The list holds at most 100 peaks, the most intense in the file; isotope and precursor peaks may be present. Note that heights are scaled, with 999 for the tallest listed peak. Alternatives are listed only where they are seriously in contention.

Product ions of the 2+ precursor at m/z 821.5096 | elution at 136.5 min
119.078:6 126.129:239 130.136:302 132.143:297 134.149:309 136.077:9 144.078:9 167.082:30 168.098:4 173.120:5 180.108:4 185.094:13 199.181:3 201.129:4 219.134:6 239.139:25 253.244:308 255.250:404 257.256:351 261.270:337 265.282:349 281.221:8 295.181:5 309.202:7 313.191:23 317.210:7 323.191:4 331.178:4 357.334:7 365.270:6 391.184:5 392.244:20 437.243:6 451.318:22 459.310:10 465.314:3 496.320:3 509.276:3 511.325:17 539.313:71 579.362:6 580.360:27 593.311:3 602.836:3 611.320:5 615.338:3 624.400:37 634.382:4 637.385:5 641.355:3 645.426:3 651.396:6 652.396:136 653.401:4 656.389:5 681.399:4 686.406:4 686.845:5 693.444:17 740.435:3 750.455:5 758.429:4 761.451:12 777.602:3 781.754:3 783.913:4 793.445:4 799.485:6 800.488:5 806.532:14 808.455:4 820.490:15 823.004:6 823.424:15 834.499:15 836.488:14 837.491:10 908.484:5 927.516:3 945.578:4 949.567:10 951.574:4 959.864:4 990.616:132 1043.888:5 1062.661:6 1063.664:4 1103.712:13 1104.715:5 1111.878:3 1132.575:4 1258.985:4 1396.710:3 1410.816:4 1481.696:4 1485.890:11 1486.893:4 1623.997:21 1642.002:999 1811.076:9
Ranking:
1. [TMTpro]-SFIPSLIEK[TMTpro] - secure
PTMs: a TMTpro tag on the N-terminus and a TMTpro tag on K9 | Precursor error: +2.9 ppm | Protein: Ribosome biogenesis protein BOP1 (Bop1, G3HWM5) | Protein positions: 231-239 | Precursor neutral mass: 1641.005 Da | Order taken from the database: P4-S5
Interpreted peaks:
126.129 → reporter
130.136 → reporter
132.143 → reporter
134.149 → reporter
392.244 → b1
451.318 → y1
539.313 → b2
580.360 → y2
624.400 → a3
634.382 → b3-H2O
652.396 → b3
653.401 → b3 isotope
693.444 → y3
806.532 → y4
836.488 → b5
837.491 → b5 isotope
949.567 → b6
990.616 → y6
1642.002 → precursor

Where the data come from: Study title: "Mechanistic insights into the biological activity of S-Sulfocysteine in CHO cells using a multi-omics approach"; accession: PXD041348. The sample was taken from Cricetulus griseus. Sample conditions: run type: fraction series; strain: CHO-K1 GS; material: cells; extract: tryptic peptides, high pH reversed-phase fraction; fraction: fraction 4. Enzymatic digestion was performed using trypsin. The measurements were made on timsTOF Pro.